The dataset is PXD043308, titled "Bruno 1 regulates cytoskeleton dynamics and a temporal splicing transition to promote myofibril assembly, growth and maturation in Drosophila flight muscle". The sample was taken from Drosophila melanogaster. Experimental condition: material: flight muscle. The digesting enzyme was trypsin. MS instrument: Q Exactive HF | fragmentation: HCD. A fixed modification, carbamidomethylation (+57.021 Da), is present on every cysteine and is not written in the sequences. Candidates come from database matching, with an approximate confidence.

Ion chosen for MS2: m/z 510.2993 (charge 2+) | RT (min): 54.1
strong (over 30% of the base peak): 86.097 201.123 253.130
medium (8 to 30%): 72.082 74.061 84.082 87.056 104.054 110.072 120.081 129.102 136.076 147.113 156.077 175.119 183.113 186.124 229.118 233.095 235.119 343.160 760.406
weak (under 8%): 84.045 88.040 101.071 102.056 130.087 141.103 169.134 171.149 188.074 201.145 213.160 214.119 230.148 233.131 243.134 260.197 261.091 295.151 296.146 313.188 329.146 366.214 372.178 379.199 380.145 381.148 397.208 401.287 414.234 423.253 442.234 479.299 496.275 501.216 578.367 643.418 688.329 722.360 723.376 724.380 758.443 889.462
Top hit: LDNVVILPH
P(correct): 99%
PTMs: none | Elemental formula: C47H78N12O13 | Precursor mass error: +2.9 ppm | Backbone bonds with an ion: 7 of 8 | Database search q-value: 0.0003 | Neutral mass: 1018.584 Da | Residues whose order the peaks leave open: L1-D2
Matched peaks:
156.077  y1 +H
253.130  y2 +P
366.214  y3 +L
479.299  y4 +I
578.367  y5 +V
229.118  b2 +LD
343.160  b3 +N
442.234  b4 +V
235.119  y2-H2O
201.123  a2
414.234  a4
186.124  internal NV-CO
213.160  internal VI
214.119  internal NV
313.188  internal NVV
329.146  internal DNV
72.082  V immonium
86.097  L/I immonium
87.056  N immonium
88.040  D immonium
110.072  H immonium